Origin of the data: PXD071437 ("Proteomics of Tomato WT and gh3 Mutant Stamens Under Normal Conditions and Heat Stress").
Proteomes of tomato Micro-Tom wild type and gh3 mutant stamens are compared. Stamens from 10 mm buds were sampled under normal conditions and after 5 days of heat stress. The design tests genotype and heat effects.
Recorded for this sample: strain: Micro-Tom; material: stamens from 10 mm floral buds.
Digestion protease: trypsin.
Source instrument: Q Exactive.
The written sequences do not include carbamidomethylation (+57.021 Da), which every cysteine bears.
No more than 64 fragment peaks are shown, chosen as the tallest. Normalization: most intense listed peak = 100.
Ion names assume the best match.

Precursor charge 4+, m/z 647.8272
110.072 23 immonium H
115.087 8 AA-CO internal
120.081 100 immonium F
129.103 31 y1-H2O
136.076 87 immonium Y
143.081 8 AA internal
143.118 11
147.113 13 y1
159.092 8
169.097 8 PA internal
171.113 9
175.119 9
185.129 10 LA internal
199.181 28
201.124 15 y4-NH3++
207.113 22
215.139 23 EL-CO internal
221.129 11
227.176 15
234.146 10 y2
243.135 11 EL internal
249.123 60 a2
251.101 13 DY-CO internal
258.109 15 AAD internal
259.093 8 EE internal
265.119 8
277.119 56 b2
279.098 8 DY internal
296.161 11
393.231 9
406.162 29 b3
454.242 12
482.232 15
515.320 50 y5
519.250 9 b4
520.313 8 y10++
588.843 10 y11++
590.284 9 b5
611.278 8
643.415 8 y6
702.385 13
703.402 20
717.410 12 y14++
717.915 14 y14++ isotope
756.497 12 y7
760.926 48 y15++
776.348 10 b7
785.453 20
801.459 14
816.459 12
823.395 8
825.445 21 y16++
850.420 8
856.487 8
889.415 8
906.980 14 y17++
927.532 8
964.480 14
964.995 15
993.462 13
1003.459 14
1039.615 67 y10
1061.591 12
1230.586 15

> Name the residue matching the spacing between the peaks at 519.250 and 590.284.
The gap equals 71.034 and corresponds to alanine (A), which has a residue mass of 71.037.

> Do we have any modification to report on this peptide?
No modification to report.

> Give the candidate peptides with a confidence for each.
1. FEELAADYESGSLHPADLKPALSK (0.99)

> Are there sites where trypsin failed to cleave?
The peptide contains none.

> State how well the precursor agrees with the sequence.
theoretical_mz=647.8274; error=-0.3 ppm.